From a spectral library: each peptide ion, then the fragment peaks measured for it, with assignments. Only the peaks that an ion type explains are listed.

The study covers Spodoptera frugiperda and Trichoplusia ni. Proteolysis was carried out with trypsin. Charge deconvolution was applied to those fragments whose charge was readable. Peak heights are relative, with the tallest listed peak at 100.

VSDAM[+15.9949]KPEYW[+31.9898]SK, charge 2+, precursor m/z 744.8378
BEGIN PEAKS
1325.605;20 = y(11)-CH4SO+
1238.571;11 = y(10)-CH4SO+
1187.538;7 = y(9)+
1123.544;11 = y(9)-CH4SO+
1052.507;12 = y(8)-CH4SO+
969.469;26 = y(7)+
841.373;100 = y(6)+
823.362;14 = y(6)-H2O+
712.839;12 = p-CH4SO++
615.278;22 = y(4)+
608.235;11 = int PEYW[+31.9898]
584.305;6 = b(6)-CH4SO+
456.208;7 = b(5)-CH4SO+
452.216;11 = y(3)+
435.188;14 = y(3)-NH3+
421.139;10 = int SDAM[+15.9949]
390.166;6 = int PEY
373.172;12 = b(4)+
345.177;5 = a(4)+
334.108;5 = int DAM[+15.9949]
302.135;20 = b(3)+
284.124;14 = b(3)-H2O+
274.103;21 = int SDA
234.145;19 = y(2)+
216.134;6 = y(2)-H2O+
187.108;11 = b(2)+
159.113;12 = a(2)+
147.113;60 = y(1)+
136.076;7 = immonium Y
130.087;41 = y(1)-NH3+
129.103;84 = y(1)-H2O+
END PEAKS
Match probability: 90%